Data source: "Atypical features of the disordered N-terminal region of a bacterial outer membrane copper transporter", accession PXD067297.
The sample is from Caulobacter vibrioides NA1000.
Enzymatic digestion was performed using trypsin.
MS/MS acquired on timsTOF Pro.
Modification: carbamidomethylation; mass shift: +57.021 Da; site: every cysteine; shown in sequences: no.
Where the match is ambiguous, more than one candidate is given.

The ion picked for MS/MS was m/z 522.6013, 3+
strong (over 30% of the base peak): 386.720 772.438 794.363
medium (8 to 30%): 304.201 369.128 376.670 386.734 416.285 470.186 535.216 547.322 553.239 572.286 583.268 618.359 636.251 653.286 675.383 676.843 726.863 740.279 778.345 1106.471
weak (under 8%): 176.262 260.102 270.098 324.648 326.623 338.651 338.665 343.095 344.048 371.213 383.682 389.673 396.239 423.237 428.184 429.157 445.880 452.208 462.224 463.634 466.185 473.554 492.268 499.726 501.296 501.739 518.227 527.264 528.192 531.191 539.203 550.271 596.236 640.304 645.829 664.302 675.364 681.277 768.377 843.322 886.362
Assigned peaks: 416.285: y4, 547.322: y5, 618.359: y6, 675.383: y7, 772.438: y8, 386.720: y8^2+, 492.268: y10^2+, 572.286: y11^2+, 726.863: y14^2+, 423.237: b4, 583.268: b5, 794.363: b7, 466.185: AHCP internal, 527.264: PGAMLG internal
Plausible peptides:
1. ITAHCPNPGAMLGVK - 99%
Chemical formula: C67H112N20O19S2
Calculated mass: 1564.7854 Da
Precursor mass error: -2.1 ppm
Matched intensity: 45%
Cleavages seen: 8 of 14
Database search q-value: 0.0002
From protein: Sugar fermentation stimulation protein homolog (sfsA, B8H0Z4)
Peptide ends: one end was not made by the enzyme
Order not shown by the fragments: T2-H4, P6-N7, L12-K15